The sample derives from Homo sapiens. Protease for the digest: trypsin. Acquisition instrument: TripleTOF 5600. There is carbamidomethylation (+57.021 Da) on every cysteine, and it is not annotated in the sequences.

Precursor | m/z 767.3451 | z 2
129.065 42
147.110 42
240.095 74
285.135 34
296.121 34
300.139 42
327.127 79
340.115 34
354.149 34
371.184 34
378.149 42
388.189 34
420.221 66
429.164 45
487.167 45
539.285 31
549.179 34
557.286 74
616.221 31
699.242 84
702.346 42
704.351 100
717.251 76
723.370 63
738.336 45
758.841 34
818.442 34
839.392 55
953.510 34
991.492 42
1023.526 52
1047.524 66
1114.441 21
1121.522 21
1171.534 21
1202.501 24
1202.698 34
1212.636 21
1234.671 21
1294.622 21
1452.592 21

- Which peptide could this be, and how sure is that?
  [-17.0265]-QQSCETLFHSWK
How sure: 0.99

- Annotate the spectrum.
  420.221	y3
557.286	y4
704.351	y5
1047.524	y8
240.095	b2
327.127	b3
487.167	b4
717.251	b6
1114.441	b9
699.242	b6-H2O
758.841	parent-NH3(2+)
285.135	int. FH

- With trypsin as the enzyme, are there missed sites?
  No site was missed.